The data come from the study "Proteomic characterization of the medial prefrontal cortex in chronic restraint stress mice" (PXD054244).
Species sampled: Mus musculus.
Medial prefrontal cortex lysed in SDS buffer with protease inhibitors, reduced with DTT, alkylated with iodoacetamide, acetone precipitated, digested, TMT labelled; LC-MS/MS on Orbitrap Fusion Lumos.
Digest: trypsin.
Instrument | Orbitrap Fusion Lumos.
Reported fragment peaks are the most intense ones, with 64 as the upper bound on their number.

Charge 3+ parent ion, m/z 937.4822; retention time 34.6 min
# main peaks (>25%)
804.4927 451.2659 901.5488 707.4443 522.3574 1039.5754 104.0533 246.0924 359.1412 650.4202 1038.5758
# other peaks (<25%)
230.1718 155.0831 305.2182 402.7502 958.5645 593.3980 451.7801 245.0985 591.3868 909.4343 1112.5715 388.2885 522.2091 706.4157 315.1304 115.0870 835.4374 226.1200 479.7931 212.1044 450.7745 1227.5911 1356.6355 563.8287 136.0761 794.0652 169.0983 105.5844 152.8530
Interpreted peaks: immonium M = 104.0533 | immonium Y = 136.0761 | internal GP = 155.0831 | internal PA = 169.0983 | internal GGP = 212.1044 | internal GPA = 226.1200 | b2 = 245.0985 | internal MN = 246.0924 | intact tag = 305.2182 | b3 = 359.1412 | y6^2 = 402.7502 | y7^2 = 451.2659 | y8^2 = 479.7931 | b4 = 522.2091 | y2 = 522.3574 | y10^2 = 563.8287 | y3 = 593.3980 | y4 = 650.4202 | y5 = 707.4443 | y6 = 804.4927 | y7 = 901.5488 | y8 = 958.5645 | b7 = 1112.5715 | b8 = 1227.5911 | b9 = 1356.6355
Leading candidate: [Acetyl]-AMNYSAK[TMTpro]DEVDGGPAGPPGGAAK[TMTpro], probability 99%
Mods: acetylation on the N-terminus, a TMTpro tag on K7 and a TMTpro tag on K23; Intensity explained: 75%; Measured neutral mass: 2809.425 Da